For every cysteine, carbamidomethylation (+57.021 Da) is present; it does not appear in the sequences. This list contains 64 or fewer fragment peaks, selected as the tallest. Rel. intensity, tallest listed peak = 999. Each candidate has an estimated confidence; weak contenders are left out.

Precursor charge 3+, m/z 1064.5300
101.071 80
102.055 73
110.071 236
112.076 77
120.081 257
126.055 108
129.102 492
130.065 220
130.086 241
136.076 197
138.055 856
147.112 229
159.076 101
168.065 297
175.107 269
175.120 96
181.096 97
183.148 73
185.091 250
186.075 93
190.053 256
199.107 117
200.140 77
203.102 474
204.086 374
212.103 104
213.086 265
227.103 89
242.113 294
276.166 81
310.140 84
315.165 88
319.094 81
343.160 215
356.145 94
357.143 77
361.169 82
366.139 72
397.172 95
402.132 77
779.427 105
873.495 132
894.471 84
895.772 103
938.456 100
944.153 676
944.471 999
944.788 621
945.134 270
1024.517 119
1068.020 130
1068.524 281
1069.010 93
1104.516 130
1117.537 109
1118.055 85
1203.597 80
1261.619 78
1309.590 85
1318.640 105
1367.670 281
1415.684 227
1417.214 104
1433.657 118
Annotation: [(101.071, "imm Q"), (102.055, "imm E"), (110.071, "imm H"), (120.081, "imm F"), (129.102, "y1-H2O"), (130.086, "y1-NH3"), (136.076, "imm Y"), (147.112, "y1"), (175.107, "a2"), (185.091, "b2-H2O"), (200.140, "y2-H2O"), (203.102, "b2"), (242.113, "b3-H2O"), (310.140, "PPD internal"), (343.160, "b4-H2O"), (361.169, "b4"), (397.172, "PPDS internal"), (779.427, "y7"), (894.471, "y8"), (1068.020, "y18 2+"), (1068.524, "y18 2+ isotope"), (1117.537, "y19 2+"), (1261.619, "b23-H2O 2+"), (1318.640, "y23 2+"), (1415.684, "y25 2+")]
Possible sequences:
1) TTGTPPDSSLVTYELHSRPEQDKFSQAAK isolated at M+1, 75%
2) TTGTPPDSSLVTYELHSRPEQ(deam)DKFSQAAK, 10%
Deamidation and a 13C precursor both add about 1 Da.
Protein: Dynactin subunit 2 (DCTN2, Q13561)
Residues: 195-223

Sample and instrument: Organism(s): Homo sapiens. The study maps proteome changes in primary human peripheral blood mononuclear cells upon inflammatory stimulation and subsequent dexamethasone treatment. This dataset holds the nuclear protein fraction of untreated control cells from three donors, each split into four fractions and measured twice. Digestion enzyme: trypsin. Frag. method: HCD.